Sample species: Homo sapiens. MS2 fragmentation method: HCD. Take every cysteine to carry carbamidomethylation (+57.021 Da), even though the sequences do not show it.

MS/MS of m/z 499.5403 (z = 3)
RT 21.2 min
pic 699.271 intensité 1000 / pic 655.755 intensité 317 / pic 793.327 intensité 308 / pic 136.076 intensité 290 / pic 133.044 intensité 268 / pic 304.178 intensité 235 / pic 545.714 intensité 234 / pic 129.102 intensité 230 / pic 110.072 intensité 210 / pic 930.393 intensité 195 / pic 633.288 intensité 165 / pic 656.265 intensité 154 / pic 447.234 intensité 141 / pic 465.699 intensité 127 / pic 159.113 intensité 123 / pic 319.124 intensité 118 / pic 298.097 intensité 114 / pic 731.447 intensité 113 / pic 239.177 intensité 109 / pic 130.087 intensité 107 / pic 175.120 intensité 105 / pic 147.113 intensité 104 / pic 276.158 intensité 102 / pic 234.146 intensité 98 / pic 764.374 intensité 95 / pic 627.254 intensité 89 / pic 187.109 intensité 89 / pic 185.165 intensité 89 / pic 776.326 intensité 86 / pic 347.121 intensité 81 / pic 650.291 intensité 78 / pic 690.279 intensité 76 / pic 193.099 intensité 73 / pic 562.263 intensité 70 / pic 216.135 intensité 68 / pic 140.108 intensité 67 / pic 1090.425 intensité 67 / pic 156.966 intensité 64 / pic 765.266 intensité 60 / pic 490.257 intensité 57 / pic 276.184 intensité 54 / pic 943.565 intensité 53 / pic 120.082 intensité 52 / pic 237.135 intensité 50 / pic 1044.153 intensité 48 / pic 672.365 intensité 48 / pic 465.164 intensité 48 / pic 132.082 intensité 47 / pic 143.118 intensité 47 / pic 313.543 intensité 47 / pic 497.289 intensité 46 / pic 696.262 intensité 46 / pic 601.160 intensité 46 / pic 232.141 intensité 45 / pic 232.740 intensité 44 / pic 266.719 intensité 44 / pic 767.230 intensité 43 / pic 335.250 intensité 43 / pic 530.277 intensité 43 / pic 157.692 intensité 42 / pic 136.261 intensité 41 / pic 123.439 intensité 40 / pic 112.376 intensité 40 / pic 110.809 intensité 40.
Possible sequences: {"VSGYCHCADSQGR": "near certain, 99%"}
Precursor error: +3.9 ppm | Bond coverage: 11 of 12 | Source protein: Thyroglobulin (TG, P01266) | Species: Homo sapiens | Observed mass: 1495.599 Da
Fragment ions:
pic 699.271 intensité 1000 y12^2 / pic 655.755 intensité 317 y11^2 / pic 793.327 intensité 308 y7 / pic 136.076 intensité 290 imm. Y / pic 133.044 intensité 268 imm. C(cam) / pic 304.178 intensité 235 ? / pic 545.714 intensité 234 y9^2 / pic 129.102 intensité 230 ? / pic 110.072 intensité 210 imm. H / pic 930.393 intensité 195 y8 / pic 633.288 intensité 165 y6 / pic 656.265 intensité 154 ? / pic 447.234 intensité 141 y4 / pic 465.699 intensité 127 y8^2 / pic 159.113 intensité 123 a2 / pic 319.124 intensité 118 ? / pic 298.097 intensité 114 int. CH / pic 731.447 intensité 113 ? / pic 239.177 intensité 109 ? / pic 130.087 intensité 107 ? / pic 175.120 intensité 105 y1 / pic 147.113 intensité 104 ? / pic 276.158 intensité 102 ? / pic 234.146 intensité 98 ? / pic 764.374 intensité 95 ? / pic 627.254 intensité 89 y10^2 / pic 187.109 intensité 89 b2 / pic 185.165 intensité 89 ? / pic 776.326 intensité 86 ? / pic 347.121 intensité 81 ? / pic 650.291 intensité 78 ? / pic 690.279 intensité 76 ? / pic 193.099 intensité 73 ? / pic 562.263 intensité 70 y5 / pic 216.135 intensité 68 a3 / pic 140.108 intensité 67 ? / pic 1090.425 intensité 67 y9 / pic 156.966 intensité 64 ? / pic 765.266 intensité 60 ? / pic 490.257 intensité 57 ? / pic 276.184 intensité 54 ? / pic 943.565 intensité 53 ? / pic 120.082 intensité 52 ? / pic 237.135 intensité 50 ? / pic 1044.153 intensité 48 ? / pic 672.365 intensité 48 ? / pic 465.164 intensité 48 ? / pic 132.082 intensité 47 ? / pic 143.118 intensité 47 ? / pic 313.543 intensité 47 ? / pic 497.289 intensité 46 ? / pic 696.262 intensité 46 ? / pic 601.160 intensité 46 ? / pic 232.141 intensité 45 y2 / pic 232.740 intensité 44 ? / pic 266.719 intensité 44 ? / pic 767.230 intensité 43 ? / pic 335.250 intensité 43 ? / pic 530.277 intensité 43 ? / pic 157.692 intensité 42 ? / pic 136.261 intensité 41 ? / pic 123.439 intensité 40 ? / pic 112.376 intensité 40 ? / pic 110.809 intensité 40 ?.